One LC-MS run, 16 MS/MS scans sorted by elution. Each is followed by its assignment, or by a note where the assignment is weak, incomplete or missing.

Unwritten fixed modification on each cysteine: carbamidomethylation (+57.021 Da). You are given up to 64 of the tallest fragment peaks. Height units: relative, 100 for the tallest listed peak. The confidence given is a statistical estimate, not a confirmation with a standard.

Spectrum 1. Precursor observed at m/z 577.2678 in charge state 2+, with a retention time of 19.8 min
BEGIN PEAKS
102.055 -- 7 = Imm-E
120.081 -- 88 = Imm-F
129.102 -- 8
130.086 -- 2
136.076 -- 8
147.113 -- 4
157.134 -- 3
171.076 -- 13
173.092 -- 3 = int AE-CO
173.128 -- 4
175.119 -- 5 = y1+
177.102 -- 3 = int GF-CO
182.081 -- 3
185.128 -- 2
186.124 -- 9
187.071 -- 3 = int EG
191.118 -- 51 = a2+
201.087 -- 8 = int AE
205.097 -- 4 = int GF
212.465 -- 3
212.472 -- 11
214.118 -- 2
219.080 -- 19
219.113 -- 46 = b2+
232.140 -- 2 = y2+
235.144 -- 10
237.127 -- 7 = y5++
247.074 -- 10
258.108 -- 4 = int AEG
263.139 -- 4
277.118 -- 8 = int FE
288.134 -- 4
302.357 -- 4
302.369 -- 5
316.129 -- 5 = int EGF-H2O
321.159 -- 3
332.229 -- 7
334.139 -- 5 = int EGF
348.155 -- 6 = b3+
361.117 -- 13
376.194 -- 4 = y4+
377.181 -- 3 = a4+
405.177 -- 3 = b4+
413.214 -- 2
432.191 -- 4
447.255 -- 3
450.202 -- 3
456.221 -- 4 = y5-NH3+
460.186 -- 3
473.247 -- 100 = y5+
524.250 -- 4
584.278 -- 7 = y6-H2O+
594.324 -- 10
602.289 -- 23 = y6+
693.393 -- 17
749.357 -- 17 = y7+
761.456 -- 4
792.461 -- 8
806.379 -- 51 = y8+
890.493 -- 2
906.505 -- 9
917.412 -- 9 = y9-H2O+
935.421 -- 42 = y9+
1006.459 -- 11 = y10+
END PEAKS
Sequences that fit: {"FAEGFEPGSGR": 0.99}
Cleavages seen: 9 of 10

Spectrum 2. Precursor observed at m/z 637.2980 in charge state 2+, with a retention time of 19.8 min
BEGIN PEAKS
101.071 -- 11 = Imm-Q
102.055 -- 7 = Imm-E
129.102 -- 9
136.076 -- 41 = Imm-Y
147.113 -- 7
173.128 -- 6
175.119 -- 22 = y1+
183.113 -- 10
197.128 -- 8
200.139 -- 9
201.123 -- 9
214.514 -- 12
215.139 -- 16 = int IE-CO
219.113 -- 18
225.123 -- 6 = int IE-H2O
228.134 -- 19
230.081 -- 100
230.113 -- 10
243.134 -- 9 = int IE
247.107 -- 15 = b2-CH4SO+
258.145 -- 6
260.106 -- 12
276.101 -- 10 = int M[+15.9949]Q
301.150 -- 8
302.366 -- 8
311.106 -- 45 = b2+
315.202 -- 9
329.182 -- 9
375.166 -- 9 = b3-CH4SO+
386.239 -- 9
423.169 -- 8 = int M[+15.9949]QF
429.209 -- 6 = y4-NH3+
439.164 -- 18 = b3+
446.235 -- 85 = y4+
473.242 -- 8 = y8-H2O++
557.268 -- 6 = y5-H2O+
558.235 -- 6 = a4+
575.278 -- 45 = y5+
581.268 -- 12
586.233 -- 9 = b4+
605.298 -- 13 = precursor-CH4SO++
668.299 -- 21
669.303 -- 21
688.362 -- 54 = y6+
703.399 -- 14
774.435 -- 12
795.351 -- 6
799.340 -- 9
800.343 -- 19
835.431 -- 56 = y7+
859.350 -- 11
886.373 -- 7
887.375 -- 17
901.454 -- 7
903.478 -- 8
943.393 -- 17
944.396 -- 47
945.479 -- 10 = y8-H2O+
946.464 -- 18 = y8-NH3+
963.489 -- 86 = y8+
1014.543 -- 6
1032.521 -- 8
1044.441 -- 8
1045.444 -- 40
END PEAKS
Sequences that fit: {"YM[+15.9949]QFIEPSSR": 0.99}
Cleavages seen: 6 of 9

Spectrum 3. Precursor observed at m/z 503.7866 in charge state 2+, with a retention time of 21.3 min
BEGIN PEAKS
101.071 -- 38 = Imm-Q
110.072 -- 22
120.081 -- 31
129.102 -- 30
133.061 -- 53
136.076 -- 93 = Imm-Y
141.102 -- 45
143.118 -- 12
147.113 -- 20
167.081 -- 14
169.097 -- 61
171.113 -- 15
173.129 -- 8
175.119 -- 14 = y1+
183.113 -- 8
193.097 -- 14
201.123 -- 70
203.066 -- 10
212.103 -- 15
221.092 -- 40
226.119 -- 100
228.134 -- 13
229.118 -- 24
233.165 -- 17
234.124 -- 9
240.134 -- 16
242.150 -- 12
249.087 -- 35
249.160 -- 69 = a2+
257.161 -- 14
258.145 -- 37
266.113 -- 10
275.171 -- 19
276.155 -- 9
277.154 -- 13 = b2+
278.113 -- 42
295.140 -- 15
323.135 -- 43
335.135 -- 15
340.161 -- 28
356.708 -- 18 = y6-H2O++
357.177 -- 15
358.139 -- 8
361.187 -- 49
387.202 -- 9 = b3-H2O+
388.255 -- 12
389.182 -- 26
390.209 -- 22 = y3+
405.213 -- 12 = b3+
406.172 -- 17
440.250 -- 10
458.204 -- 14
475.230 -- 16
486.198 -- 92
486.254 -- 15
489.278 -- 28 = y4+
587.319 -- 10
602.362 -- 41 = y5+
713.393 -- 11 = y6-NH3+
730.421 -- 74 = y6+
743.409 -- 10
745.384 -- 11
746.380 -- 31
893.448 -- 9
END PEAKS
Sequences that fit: {"YIQLVTNR": 0.99}
Cleavages seen: 5 of 7

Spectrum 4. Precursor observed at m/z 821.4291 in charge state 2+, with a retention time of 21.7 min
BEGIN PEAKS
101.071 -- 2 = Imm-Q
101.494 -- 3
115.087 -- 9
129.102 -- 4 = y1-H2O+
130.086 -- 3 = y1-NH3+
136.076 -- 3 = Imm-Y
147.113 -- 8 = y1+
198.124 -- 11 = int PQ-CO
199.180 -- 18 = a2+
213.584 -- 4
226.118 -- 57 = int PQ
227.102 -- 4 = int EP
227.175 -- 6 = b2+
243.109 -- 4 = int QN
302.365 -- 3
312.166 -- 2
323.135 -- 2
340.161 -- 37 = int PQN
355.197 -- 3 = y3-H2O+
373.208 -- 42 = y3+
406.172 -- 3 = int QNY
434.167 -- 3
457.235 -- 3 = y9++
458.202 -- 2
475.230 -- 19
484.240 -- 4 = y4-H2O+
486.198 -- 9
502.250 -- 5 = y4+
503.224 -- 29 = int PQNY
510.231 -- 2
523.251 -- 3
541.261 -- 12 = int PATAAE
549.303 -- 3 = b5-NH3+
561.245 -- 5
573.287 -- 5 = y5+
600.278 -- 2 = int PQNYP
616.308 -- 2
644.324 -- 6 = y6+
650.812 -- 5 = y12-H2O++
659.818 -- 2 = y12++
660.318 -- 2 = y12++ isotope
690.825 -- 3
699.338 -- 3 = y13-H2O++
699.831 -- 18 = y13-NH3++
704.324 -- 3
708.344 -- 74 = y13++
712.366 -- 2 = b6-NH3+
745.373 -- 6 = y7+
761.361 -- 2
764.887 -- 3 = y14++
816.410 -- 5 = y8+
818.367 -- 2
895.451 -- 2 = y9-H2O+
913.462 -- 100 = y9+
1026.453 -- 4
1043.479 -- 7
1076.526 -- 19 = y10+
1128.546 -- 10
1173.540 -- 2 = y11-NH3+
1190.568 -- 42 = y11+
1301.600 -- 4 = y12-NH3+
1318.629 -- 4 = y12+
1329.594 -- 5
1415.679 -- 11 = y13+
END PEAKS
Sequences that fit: {"LLPQNYPATAAEPEK": 0.99}
Cleavages seen: 13 of 14

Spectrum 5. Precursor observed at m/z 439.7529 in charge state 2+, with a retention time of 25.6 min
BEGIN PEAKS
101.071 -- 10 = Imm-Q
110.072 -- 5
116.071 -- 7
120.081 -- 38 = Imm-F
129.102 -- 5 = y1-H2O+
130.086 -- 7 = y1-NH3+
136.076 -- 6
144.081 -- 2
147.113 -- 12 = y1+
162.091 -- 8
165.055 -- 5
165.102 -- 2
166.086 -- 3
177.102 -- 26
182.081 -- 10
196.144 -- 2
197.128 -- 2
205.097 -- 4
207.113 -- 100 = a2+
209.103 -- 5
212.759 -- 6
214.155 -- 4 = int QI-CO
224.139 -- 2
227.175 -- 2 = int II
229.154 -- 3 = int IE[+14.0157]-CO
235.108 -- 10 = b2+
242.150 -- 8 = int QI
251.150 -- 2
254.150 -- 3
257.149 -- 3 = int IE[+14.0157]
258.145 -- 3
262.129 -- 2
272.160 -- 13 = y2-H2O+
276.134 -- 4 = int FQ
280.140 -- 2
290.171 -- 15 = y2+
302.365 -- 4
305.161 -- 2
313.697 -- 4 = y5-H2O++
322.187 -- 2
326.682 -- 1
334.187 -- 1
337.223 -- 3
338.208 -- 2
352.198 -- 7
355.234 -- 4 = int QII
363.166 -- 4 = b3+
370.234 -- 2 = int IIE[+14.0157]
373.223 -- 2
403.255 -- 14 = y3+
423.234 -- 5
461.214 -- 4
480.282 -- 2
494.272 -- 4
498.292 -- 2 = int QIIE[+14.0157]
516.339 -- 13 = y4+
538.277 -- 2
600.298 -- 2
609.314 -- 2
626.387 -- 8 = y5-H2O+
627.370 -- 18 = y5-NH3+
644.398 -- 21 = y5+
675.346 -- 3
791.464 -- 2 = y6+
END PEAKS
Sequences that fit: {"SFQIIE[+14.0157]K": 0.90}
Cleavages seen: 6 of 6

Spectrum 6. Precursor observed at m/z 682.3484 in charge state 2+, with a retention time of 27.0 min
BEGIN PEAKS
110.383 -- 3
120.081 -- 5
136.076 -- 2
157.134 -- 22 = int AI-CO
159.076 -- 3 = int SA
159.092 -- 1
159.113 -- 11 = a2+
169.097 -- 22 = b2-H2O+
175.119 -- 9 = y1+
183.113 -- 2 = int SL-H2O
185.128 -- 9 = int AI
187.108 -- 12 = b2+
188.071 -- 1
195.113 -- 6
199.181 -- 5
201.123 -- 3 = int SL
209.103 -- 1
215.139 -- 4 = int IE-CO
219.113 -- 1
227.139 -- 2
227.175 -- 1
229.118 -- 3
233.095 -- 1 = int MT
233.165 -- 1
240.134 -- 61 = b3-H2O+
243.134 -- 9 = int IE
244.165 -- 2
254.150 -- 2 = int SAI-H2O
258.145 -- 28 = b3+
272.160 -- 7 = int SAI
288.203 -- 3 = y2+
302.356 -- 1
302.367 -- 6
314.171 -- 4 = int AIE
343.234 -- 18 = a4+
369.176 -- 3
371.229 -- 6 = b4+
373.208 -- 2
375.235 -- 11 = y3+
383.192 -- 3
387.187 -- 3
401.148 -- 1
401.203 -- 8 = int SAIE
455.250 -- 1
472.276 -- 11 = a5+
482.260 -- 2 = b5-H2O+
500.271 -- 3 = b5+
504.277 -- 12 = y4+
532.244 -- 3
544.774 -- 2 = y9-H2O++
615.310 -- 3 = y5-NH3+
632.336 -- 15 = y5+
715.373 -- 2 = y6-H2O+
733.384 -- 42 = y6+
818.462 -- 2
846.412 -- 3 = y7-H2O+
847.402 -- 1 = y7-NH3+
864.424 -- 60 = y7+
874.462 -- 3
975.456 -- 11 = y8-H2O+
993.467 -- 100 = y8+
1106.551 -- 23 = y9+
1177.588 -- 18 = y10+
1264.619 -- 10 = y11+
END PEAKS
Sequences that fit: {"VSAIEMTQQ[+0.9840]SLR": 0.98}
Cleavages seen: 11 of 11

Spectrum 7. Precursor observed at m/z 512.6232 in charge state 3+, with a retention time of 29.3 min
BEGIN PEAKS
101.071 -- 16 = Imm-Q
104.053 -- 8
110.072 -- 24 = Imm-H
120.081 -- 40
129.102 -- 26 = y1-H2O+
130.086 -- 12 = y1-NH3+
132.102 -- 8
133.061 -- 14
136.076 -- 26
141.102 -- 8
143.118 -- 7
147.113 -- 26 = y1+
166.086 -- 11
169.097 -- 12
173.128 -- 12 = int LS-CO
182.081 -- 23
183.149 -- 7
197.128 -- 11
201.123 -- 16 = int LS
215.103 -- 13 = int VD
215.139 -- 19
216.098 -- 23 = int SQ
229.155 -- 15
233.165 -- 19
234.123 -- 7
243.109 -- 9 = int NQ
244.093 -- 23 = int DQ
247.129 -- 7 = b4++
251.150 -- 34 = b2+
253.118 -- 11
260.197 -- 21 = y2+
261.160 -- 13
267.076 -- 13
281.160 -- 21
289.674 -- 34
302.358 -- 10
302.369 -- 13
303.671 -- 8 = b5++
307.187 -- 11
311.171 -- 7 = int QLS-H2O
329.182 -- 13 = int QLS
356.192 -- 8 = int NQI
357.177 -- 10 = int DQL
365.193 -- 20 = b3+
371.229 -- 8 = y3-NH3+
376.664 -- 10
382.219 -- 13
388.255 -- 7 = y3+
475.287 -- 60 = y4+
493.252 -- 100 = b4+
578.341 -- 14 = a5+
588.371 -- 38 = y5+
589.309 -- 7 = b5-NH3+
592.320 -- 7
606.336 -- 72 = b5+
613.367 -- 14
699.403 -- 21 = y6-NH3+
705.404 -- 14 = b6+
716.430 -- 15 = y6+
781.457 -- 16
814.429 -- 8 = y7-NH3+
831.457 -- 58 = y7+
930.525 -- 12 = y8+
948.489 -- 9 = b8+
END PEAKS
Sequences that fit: {"IHNQIVDQLSQIK": 0.99}
Cleavages seen: 11 of 12

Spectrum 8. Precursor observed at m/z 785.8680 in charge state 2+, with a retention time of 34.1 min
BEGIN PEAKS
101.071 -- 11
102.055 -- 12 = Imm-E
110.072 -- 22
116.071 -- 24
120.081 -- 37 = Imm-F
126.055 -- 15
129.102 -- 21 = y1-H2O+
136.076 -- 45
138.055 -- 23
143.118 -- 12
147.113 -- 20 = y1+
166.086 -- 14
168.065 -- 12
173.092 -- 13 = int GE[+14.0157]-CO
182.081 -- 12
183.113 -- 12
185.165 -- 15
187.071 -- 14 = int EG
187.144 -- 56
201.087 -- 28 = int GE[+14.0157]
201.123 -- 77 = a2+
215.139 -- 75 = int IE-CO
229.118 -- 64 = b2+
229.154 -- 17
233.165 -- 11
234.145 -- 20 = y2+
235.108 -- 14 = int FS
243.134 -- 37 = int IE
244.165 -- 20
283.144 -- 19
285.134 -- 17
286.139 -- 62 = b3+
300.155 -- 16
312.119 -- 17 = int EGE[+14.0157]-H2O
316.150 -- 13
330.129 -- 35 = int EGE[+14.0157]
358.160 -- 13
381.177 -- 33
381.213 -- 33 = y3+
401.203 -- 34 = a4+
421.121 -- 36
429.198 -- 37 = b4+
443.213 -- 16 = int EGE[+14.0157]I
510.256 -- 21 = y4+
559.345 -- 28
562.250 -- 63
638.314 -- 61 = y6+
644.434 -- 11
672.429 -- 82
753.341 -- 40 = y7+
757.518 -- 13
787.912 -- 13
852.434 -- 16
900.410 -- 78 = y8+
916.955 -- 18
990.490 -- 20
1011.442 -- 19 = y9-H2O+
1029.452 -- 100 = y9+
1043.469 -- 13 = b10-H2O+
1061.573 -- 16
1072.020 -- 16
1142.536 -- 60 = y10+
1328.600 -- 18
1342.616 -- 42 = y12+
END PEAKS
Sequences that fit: {"VEGE[+14.0157]IEFDGAEFSK": 0.70, "VE[+14.0157]GEIEFDGAEFSK": 0.20}
Too few site-determining ions to place the modification firmly.

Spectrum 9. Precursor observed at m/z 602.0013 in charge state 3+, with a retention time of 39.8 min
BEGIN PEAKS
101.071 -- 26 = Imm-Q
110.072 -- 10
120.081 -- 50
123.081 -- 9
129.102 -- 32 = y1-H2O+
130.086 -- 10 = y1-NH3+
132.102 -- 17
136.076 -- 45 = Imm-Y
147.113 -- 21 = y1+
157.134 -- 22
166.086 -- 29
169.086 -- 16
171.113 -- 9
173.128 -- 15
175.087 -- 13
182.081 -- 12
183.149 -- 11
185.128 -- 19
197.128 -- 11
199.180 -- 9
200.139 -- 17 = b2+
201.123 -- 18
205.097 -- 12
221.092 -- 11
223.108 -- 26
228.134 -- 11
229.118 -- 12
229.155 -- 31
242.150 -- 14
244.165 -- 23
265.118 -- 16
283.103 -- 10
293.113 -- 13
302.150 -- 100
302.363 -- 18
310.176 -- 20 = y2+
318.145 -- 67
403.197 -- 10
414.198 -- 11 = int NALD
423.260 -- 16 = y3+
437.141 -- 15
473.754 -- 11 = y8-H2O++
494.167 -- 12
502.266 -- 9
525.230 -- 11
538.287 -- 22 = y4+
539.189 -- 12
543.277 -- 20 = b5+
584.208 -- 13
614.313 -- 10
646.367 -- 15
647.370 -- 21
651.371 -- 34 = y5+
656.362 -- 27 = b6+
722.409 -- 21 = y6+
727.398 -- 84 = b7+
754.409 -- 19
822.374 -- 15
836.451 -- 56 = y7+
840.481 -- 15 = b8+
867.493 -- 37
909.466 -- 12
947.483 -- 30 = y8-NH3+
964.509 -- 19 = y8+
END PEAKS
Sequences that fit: {"AKQ[+0.9840]DVLAIQNALDLYK": 0.90}
Cleavages seen: 12 of 15

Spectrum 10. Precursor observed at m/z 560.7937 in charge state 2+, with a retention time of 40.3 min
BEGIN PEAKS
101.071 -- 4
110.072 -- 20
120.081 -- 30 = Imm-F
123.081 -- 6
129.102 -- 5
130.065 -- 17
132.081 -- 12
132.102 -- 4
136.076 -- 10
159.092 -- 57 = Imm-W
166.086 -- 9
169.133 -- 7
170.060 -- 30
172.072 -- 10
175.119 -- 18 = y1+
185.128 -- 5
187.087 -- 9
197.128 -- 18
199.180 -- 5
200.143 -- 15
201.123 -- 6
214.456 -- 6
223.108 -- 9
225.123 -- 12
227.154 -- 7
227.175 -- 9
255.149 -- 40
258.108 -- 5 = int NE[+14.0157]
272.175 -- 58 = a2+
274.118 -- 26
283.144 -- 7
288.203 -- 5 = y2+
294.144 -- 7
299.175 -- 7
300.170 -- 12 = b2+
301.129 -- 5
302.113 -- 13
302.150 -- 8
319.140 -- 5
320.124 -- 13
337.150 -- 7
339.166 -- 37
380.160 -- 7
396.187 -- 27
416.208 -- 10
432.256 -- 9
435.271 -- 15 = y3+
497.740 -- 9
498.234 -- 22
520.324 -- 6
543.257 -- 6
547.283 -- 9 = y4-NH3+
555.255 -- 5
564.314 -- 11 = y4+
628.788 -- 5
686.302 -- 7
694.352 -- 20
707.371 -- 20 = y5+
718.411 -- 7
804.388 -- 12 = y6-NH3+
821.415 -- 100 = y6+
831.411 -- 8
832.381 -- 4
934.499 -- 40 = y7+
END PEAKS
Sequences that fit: {"WLNE[+14.0157]EFLR": 0.85, "WLNEE[+14.0157]FLR": 0.05}
Too few site-determining ions to place the modification firmly.
Cleavages seen: 7 of 7
Protein's organism: Legionella pneumophila

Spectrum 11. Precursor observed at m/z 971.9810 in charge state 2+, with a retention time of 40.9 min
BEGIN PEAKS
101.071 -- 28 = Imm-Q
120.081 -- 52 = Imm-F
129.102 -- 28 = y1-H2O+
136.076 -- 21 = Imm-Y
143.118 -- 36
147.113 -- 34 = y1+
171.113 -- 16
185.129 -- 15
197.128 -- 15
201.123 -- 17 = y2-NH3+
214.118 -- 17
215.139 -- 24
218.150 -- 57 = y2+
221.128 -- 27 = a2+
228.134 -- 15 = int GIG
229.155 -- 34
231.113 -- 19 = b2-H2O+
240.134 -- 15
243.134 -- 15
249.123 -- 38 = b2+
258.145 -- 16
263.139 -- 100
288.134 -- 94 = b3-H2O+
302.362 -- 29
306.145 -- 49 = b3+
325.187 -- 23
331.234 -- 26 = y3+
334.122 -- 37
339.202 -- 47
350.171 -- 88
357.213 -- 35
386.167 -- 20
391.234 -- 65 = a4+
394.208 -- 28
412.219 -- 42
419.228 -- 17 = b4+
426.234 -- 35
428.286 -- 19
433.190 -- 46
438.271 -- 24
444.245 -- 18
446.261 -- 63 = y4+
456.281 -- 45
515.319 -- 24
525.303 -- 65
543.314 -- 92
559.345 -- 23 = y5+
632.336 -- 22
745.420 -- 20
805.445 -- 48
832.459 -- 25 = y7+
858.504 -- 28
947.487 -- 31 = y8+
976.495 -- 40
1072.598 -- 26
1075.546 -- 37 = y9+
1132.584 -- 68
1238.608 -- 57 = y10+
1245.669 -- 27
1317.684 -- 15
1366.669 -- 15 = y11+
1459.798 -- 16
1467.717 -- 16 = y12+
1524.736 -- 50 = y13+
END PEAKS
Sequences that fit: {"FTGIGTQYQDCLIDIAK": 0.99}
Cleavages seen: 14 of 16

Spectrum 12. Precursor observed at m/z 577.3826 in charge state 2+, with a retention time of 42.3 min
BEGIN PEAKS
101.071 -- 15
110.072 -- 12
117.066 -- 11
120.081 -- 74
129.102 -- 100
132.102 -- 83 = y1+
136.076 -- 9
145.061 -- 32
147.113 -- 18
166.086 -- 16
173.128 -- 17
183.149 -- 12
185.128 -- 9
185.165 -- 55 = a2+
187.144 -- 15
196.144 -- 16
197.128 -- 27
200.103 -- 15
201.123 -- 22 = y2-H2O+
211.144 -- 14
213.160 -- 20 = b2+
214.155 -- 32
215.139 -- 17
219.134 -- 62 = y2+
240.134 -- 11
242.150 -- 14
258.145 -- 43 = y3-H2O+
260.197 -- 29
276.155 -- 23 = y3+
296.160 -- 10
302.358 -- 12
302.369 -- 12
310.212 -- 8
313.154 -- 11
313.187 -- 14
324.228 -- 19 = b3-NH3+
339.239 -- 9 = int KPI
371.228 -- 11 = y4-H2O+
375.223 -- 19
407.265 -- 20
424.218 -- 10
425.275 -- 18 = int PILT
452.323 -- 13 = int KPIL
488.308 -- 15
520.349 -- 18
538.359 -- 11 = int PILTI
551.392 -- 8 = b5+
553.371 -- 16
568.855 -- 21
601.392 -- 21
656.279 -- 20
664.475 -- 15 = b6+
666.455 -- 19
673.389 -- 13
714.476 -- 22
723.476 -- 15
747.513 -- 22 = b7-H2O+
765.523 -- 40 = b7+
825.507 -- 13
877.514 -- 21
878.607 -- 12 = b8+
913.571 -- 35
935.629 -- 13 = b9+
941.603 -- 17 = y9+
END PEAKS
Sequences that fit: {"LVKPILTIGSL": 0.99}
Cleavages seen: 7 of 10

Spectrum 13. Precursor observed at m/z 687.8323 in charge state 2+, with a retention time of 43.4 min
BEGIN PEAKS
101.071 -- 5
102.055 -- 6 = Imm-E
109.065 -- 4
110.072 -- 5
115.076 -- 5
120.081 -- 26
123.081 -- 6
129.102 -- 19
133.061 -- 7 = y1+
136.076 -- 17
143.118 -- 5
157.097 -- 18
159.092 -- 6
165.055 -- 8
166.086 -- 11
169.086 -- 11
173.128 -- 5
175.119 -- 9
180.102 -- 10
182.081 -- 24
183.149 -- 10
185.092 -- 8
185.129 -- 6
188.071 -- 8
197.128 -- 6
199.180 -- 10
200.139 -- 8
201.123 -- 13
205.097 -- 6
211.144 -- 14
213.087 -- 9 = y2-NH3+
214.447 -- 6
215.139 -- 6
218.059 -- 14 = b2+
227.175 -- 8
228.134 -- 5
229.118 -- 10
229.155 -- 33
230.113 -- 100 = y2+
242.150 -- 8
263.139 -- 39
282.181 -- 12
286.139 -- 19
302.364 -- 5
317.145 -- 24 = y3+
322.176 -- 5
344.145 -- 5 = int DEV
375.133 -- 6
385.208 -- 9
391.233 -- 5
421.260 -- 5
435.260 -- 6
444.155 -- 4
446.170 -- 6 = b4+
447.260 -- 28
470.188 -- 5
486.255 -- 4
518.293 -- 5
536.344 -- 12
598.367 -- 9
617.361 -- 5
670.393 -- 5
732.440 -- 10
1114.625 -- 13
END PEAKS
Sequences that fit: {"GCIDEVLSLASPN": 0.75, "anything else": 0.25}

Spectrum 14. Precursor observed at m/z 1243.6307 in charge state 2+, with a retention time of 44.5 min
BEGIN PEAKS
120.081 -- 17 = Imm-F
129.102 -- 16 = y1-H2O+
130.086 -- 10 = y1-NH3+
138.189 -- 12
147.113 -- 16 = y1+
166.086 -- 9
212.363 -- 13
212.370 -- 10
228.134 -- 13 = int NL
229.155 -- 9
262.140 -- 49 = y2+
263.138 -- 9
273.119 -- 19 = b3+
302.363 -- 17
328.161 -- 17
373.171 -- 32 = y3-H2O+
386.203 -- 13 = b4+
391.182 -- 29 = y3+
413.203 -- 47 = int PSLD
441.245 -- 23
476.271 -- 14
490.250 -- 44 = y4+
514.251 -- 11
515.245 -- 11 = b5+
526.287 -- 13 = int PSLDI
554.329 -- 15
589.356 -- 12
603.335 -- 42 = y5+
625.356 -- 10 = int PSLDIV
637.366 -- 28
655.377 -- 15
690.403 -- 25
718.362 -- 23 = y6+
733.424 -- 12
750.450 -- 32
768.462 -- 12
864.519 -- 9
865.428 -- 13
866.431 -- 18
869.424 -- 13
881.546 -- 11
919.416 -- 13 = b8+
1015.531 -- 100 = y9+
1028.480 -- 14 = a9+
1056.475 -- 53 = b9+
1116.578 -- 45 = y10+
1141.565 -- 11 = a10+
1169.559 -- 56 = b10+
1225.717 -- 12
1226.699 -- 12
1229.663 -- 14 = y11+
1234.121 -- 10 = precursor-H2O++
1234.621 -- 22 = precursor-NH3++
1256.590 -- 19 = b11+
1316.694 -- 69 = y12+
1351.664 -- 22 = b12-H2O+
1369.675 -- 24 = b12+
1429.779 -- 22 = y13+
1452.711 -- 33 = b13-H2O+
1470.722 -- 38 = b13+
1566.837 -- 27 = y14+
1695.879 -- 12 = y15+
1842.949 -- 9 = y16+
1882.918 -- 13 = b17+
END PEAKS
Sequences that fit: {"SANLEQFEHISLTPSLDIVEDK via the M+1 peak": 0.99}
Cleavages seen: 17 of 21

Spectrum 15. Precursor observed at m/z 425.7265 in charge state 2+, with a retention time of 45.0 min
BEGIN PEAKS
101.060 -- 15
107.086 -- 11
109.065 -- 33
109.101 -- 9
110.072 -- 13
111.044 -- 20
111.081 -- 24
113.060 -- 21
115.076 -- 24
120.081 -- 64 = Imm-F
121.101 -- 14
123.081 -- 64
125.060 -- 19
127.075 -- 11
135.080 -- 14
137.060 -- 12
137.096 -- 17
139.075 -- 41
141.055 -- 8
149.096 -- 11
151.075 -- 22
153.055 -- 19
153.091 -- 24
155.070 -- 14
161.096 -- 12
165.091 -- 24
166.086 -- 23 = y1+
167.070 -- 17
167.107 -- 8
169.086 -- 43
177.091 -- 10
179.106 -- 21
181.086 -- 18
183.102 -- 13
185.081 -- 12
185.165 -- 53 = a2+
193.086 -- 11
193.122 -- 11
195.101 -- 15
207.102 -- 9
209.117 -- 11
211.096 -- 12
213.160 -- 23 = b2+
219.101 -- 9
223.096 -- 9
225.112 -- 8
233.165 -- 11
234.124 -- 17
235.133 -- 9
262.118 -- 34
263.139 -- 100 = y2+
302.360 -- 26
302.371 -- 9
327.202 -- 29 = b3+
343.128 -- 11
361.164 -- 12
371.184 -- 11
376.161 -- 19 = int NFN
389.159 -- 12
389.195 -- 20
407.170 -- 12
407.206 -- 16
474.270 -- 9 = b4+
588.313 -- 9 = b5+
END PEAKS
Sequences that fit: {"LVNFNPF": 0.95}
Cleavages seen: 5 of 6

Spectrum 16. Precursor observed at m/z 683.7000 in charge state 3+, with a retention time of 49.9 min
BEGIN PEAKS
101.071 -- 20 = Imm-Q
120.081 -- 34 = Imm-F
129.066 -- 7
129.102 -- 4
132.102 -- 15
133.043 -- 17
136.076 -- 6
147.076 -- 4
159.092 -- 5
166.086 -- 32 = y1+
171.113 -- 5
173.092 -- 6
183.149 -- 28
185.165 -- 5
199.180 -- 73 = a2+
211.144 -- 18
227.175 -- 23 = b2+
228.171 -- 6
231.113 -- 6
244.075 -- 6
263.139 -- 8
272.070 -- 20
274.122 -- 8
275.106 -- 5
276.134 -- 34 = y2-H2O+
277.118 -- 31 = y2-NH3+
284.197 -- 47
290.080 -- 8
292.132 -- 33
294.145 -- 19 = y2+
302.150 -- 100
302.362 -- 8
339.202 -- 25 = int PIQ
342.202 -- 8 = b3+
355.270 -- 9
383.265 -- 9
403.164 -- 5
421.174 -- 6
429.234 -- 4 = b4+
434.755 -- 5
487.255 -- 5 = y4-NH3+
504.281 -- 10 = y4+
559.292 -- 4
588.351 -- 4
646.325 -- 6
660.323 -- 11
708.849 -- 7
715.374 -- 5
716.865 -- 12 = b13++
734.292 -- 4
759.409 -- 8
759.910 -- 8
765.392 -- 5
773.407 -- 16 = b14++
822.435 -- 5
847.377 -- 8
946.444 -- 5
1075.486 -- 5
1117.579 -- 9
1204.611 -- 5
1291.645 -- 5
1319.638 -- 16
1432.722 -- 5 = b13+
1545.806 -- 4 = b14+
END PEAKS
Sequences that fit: {"IIDSPLFSHLHDGLPIQF": 0.90}
Cleavages seen: 7 of 17

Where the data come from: Taxon: Legionella pneumophila. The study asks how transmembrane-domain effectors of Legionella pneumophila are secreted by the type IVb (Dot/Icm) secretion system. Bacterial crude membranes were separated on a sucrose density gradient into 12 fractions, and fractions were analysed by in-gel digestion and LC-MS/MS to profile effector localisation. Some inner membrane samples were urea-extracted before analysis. Proteins were subjected to digestion with trypsin. MS instrument: Q Exactive | fragmentation: HCD.